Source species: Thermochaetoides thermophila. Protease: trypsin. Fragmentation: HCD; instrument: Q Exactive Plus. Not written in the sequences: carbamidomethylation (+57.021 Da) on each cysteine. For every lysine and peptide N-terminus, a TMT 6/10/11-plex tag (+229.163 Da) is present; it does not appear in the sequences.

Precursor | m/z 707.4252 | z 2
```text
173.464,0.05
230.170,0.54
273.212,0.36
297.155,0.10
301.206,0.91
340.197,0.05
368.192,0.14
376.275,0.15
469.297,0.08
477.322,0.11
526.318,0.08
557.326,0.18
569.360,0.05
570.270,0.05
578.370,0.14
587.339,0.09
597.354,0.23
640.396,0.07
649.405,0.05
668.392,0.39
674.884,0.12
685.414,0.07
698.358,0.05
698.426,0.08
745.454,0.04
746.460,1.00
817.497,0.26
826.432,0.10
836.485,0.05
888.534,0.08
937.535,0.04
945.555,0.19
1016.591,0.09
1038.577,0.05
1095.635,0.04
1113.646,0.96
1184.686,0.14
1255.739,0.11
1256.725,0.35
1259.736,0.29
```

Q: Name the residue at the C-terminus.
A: K = lysine.

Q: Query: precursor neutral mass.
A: Applying (m/z − 1.00728) × 2 yields 1412.836 Da.

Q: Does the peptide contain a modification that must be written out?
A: None to report.

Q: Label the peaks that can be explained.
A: 376.275 [y1 +K], 477.322 [y2 +T], 578.370 [y3 +T], 649.405 [y4 +A], 746.460 [y5 +P], 817.497 [y6 +A], 888.534 [y7 +A], 945.555 [y8 +G], 1016.591 [y9 +A], 1113.646 [y10 +P], 557.326 [y10(2+)], 301.206 [b1 +A], 469.297 [b3 +PA], 526.318 [b4 +G], 597.354 [b5 +A], 668.392 [b6 +A], 836.485 [b8 +PA], 937.535 [b9 +T], 1038.577 [b10 +T], 1095.635 [y10-H2O], 273.212 [a1], 569.360 [a5], 640.396 [a6], 698.426 [precursor-H2O(2+)], 297.155 [internal PAGA], 368.192 [internal PAGAA], 230.170 [tag ion]

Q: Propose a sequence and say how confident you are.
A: APAGAAPATTK, probability 99%

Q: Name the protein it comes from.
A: Arginase (CTHT_0049080, G0SB67, Chaetomium thermophilum), residues 10 to 20.

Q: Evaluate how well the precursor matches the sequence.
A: The calculated m/z is 707.4269, so the error is -2.4 ppm.

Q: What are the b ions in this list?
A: b1, b3, b4, b5, b6, b8, b9 and b10.